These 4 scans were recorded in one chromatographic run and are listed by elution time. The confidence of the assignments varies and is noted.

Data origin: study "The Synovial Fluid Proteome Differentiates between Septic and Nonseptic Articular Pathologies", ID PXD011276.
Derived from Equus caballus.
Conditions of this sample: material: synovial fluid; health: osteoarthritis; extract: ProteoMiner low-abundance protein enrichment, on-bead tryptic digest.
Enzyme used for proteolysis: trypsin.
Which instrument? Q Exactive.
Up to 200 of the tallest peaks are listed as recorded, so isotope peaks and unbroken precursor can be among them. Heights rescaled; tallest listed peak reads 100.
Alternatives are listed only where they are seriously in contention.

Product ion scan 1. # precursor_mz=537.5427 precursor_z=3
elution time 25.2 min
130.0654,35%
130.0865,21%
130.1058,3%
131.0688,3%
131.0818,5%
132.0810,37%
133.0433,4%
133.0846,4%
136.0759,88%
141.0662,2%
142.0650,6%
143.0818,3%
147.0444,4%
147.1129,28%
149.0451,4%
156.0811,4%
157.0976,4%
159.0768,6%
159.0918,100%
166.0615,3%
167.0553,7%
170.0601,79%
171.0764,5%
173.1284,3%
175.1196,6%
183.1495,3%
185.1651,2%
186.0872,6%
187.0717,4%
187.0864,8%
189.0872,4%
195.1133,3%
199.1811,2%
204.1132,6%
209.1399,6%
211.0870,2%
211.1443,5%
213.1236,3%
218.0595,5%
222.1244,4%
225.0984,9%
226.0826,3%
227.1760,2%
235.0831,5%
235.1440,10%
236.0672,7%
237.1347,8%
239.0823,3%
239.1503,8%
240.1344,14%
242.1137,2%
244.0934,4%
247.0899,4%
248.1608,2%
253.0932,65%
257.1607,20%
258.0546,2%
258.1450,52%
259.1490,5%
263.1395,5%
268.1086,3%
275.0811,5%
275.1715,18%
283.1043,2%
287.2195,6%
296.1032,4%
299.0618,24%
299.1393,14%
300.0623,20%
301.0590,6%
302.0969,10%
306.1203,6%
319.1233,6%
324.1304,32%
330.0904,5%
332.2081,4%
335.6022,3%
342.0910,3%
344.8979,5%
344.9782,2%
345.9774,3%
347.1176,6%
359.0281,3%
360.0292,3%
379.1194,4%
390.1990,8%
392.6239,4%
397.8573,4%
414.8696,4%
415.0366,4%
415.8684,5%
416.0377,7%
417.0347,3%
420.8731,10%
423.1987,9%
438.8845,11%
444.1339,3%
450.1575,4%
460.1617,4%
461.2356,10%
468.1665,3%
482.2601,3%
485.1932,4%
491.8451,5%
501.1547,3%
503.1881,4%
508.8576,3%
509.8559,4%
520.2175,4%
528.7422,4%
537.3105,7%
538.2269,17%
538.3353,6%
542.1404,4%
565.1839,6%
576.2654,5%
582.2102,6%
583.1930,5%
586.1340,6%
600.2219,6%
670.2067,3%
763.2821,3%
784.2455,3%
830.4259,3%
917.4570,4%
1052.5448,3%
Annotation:
y1 +K 147.1129
y2 +Q 275.1715
y3 +D 390.1990
y4 +A 461.2356
y5 +D(al) 600.2219
y6 +Y 763.2821
b2 +WC(cam) 347.1176
y1-17 130.0865
y2-18 257.1607
y2-17 258.1450
y5-18 582.2102
y5-17 583.1930
a2 319.1233
imm. C(cam) 133.0433
imm. Y 136.0759
imm. W 159.0918
y2-17 13C 259.1490
Sequence: WC(cam)GTTQNYDADQK + an aluminium ion in place of three protons (+23.958 Da) (site open)
How sure: strong, 90%
Protein's organism: Equus caballus

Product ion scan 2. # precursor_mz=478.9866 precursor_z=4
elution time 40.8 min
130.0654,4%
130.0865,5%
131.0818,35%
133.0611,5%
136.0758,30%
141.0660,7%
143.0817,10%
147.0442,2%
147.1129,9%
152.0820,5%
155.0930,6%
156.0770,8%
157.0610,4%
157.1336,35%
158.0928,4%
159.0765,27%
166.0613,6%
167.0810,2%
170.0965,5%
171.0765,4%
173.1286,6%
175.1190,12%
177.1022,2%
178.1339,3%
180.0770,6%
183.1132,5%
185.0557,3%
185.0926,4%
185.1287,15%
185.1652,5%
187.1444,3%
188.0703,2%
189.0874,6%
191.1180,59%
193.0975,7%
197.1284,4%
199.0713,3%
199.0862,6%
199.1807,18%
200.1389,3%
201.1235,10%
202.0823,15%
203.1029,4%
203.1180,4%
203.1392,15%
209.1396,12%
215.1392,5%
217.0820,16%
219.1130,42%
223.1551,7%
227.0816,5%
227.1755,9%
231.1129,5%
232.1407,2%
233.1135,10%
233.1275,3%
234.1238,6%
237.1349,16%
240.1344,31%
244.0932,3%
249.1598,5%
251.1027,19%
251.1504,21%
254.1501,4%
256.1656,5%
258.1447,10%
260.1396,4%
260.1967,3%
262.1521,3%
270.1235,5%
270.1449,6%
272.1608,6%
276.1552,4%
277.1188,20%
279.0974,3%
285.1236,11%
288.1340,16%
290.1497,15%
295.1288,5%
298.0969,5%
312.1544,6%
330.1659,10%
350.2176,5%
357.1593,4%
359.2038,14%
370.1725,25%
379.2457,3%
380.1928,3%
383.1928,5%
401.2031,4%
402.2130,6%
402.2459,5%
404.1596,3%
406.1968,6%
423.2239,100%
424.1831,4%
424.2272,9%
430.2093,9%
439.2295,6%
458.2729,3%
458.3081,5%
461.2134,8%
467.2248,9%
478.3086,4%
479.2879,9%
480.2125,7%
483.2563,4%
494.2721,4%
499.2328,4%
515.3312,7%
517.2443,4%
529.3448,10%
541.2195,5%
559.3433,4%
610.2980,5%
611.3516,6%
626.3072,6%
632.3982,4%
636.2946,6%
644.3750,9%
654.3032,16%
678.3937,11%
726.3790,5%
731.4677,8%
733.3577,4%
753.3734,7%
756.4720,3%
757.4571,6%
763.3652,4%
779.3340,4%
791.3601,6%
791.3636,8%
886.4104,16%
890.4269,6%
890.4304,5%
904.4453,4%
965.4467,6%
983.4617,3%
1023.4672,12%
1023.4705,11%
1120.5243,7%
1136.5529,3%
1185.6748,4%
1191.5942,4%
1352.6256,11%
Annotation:
y2 +VD 233.1135
y3 +H 370.1725
y4 +L 483.2563
y5 +K 611.3516
y6 +D 726.3790
y7 +C(cam) 886.4104
y8 +H 1023.4672
y9 +L 1136.5529
y11 +SE 1352.6256
y12^2 +L 733.3577
b2 +GT 159.0765
y4-18^2 233.1275
b2-18 141.0660
b3-18 288.1340
b5-18 430.2093
a2 131.0818
Sequence: GTFAALSELHC(cam)DKLHVD
How sure: very strong, 99%
Elemental formula: C83H129N23O27S
Calculated monoisotopic mass: 1911.9149 Da
Specificity: one end was not made by the enzyme
Residues the ladder does not order: G1-T2, F3-A5, S7-E8, V16-D17

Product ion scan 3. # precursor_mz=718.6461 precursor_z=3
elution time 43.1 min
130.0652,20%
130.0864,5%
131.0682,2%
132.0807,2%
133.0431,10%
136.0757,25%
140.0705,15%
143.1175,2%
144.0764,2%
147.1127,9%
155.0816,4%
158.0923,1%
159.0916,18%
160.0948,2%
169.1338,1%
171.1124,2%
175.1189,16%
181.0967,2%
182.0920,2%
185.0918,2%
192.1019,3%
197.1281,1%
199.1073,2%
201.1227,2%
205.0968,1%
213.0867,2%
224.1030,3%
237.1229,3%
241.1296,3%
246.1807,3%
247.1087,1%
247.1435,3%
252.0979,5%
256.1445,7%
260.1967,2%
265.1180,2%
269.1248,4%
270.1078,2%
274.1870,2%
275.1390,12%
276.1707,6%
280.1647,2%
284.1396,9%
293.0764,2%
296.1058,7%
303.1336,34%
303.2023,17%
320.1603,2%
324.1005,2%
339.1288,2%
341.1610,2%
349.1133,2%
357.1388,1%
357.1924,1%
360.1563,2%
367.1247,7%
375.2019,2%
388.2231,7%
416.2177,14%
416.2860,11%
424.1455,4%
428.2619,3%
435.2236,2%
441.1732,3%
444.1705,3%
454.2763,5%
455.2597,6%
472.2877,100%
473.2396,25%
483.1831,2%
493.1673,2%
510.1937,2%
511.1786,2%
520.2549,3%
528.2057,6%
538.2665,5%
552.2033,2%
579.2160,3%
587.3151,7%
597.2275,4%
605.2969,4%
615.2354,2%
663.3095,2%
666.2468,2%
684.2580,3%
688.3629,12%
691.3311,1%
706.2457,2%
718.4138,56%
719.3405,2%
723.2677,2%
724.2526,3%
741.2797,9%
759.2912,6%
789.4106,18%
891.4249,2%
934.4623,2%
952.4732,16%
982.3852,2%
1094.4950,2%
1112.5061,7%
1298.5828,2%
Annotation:
y1 +R 175.1189
y2 +V 274.1870
y4 +PT 472.2877
y5 +D 587.3151
y6 +T 688.3629
y7 +T 789.4106
y8 +Y 952.4732
y9 +C(cam) 1112.5061
y10 +W 1298.5828
b2 +(cam)-NP 269.1248
b4 +DG 441.1732
b5 +S 528.2057
b6 +S 615.2354
b8 +SG 759.2912
y1-17 158.0923
y4-18 454.2763
y4-17 455.2597
y8-18 934.4623
y9-18 1094.4950
b2-17 252.0979
b3-17 367.1247
b4-17 424.1455
b5-18 510.1937
b5-17 511.1786
b6-18 597.2275
b7-18 684.2580
b8-18 741.2797
a1 144.0764
a2 241.1296
internal GP 155.0816
internal PT-28 171.1124
internal PT-18 181.0967
internal PD-28 185.0918
internal PT 199.1073
internal TV 201.1227
internal PD 213.0867
internal YT-28 237.1229
internal YT-18 247.1087
internal PW-28 256.1445
internal YT 265.1180
internal PDG 270.1078
internal PW 284.1396
internal C(cam)Y-28 296.1058
internal C(cam)Y 324.1005
internal GPW 341.1610
internal PDGS 357.1388
internal PWC(cam) 444.1705
imm. C(cam) 133.0431
imm. Y 136.0757
imm. W 159.0916
imm. W 13C 160.0948
Sequence: (cam)-NPDGSSSGPWC(cam)YTTDPTVR
How sure: weak, 55%
Could also be: anything else (weak, 45%)

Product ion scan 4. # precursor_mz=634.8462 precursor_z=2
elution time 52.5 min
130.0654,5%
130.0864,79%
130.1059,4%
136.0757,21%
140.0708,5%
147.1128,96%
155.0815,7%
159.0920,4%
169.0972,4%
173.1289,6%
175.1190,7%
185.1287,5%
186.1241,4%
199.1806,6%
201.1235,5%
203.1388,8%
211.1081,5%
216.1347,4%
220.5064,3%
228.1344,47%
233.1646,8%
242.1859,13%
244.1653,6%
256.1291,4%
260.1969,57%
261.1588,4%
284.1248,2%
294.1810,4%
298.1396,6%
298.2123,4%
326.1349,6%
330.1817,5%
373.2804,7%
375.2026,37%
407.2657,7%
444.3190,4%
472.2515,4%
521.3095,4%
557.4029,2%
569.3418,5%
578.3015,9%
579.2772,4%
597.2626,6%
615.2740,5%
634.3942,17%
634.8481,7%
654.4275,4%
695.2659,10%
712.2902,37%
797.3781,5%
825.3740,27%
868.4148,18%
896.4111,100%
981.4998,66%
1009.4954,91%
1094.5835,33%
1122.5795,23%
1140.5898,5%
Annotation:
y1 +K 147.1128
y2 +L 260.1969
y3 +L 373.2804
y4 +A 444.3190
y5 +I 557.4029
b3 +DN(-nh3)L 326.1349
b5 +DR 597.2626
b6 +D 712.2902
b7 +I 825.3740
b8 +A 896.4111
b9 +L 1009.4954
b10 +L 1122.5795
y1-17 130.0864
y2-18 242.1859
b6-17 695.2659
a3 298.1396
a7 797.3781
a8 868.4148
a9 981.4998
a10 1094.5835
prec^2 634.8481
internal IA 185.1287
internal N(-nh3)L 211.1081
internal IAL 298.2123
Sequence: DN(-nh3)LDRDIALLK
How sure: moderate, 70%
Could also be: anything else (very weak, 30%)